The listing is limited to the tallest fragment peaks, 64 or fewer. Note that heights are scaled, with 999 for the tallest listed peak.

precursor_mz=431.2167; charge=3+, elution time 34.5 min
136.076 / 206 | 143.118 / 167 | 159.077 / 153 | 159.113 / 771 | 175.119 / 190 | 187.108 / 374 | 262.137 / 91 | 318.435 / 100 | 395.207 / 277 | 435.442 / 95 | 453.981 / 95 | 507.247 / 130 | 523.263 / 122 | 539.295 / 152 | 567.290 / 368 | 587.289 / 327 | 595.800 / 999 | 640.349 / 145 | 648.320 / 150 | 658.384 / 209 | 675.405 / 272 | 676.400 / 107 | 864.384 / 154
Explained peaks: 136.076 imm Y | 159.077 b2 | 175.119 y1 | 262.137 y4²⁺ | 395.207 y3 | 523.263 y4 | 567.290 y9²⁺ | 587.289 y10-NH3²⁺ | 595.800 y10²⁺ | 640.349 b6 | 864.384 y7
Putative peptide: TGIRPDEQYGR
Reliability: 99%
Mods: none
Chemical formula: C54H86N18O19
Theoretical neutral mass: 1290.6317 Da
Backbone bonds with an ion: 7 of 10
Protein match: Staphylococcal nuclease domain-containing protein 1 (BV898_06645, A0A1W0WW52)
Taxon: Hypsibius exemplaris
Observed mass: 1290.628 Da

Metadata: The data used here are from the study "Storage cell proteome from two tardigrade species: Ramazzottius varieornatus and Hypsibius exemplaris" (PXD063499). Species listed for the study: Ramazzottius varieornatus and Hypsibius exemplaris. Sample details: material: storage cells; treatment: starved 48 h. Enzyme: trypsin. Run on Orbitrap Exploris 480, fragmented with HCD.